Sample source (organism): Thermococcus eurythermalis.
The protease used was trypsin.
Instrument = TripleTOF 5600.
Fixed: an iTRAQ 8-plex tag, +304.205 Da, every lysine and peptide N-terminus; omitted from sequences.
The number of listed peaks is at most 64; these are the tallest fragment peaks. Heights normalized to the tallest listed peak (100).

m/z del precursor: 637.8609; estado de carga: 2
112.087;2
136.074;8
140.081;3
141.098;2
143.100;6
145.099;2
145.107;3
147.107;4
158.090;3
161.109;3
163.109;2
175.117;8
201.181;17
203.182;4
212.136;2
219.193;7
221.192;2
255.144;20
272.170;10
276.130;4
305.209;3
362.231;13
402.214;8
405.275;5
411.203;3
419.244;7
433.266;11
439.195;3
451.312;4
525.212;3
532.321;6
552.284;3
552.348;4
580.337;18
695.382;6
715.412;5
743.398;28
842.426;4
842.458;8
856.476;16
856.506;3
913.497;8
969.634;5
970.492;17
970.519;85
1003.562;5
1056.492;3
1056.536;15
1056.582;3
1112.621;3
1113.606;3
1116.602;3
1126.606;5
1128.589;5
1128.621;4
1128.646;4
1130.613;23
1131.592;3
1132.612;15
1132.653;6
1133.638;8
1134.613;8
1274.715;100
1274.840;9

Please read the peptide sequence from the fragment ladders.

Precursor record: m/z 637.8609 | charge 2+ | neutral mass 1273.707 Da.

From the C-terminus, the y series, with water plus one proton (19.018) as its origin:
y1 175.117: +156.099 = R
y2 272.170: +97.053 = P
y3 419.244: +147.074 = F
y4 532.321: +113.077 = L/I
y5 695.382: +163.061 = Y
y6 842.458: +147.076 = F
y7 913.497: +71.039 = A
Remainder from the last y ion to MH+: 361.22 = G with the terminal +304.21

b series, reading in from the N-terminus, initial value a proton (1.007):
b1 362.231: +361.224 = G with the terminal +304.21
b2 433.266: +71.035 = A
b3 580.337: +147.071 = F
b4 743.398: +163.061 = Y
b5 856.476: +113.078 = L/I
b6 1003.562: +147.086 = F
MH+ minus water minus the last b ion: 253.14 = a gap consistent with P + R

With a calculated mass of 1273.713 Da, GAFYIFPR is the matched peptide. Caveat: nothing in these steps tells L from I.

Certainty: very high, 99%
Marked peaks: 175.117 is y1, 272.170 is y2, 419.244 is y3, 532.321 is y4, 695.382 is y5, 842.458 is y6, 913.497 is y7, 362.231 is b1, 433.266 is b2, 580.337 is b3, 743.398 is b4, 856.476 is b5, 1003.562 is b6, 158.090 is y1-NH3, 255.144 is y2-NH3, 402.214 is y3-NH3, 405.275 is a2, 552.348 is a3, 1274.715 is precursor, 112.087 is imm(R-NH3), 136.074 is imm(Y), 305.209 is whole tag